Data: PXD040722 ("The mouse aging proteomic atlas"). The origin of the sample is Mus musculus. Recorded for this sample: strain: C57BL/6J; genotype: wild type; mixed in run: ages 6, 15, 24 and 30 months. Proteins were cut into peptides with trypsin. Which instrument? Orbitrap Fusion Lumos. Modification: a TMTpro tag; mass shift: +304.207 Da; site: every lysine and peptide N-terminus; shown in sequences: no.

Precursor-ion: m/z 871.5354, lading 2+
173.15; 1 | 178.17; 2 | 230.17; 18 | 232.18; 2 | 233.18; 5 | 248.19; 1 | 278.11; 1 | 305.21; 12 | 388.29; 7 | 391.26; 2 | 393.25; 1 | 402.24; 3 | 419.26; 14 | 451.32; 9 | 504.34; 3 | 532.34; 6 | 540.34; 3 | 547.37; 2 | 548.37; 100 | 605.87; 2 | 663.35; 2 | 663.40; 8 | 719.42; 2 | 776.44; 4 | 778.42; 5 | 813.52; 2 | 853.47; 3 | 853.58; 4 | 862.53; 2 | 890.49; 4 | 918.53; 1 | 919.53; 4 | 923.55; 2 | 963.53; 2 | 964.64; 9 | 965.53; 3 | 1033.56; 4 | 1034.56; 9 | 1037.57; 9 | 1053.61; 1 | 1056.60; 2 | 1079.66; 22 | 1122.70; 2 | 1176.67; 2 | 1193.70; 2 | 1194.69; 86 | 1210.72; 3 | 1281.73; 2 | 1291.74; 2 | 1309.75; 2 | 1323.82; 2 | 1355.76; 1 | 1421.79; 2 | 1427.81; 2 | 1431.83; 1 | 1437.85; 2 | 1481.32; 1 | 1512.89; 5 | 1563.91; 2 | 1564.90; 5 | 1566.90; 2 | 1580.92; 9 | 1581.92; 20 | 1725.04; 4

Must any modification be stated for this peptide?
No, none to report.

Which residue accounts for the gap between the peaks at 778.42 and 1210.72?
Difference 432.30, in line with lysine (K) with a TMTpro tag (residue mass 432.30).

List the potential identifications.
NIKDDPK
Match confidence: high

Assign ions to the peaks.
| m/z | ion |
|---|---|
| 305.21 | tag ion |
| 391.26 | a1 |
| 419.26 | b1 |
| 451.32 | y1 |
| 504.34 | a2 |
| 532.34 | b2 |
| 540.34 | b4^2+ |
| 548.37 | y2 |
| 605.87 | y5^2+ |
| 663.40 | y3 |
| 776.44 | int IKDD |
| 778.42 | y4 |
| 862.53 | parent-H2O^2+ |
| 964.64 | b3 |
| 1079.66 | b4 |
| 1193.70 | y5-NH3 |
| 1194.69 | b5 |
| 1210.72 | y5 |
| 1291.74 | b6 |
| 1323.82 | y6 |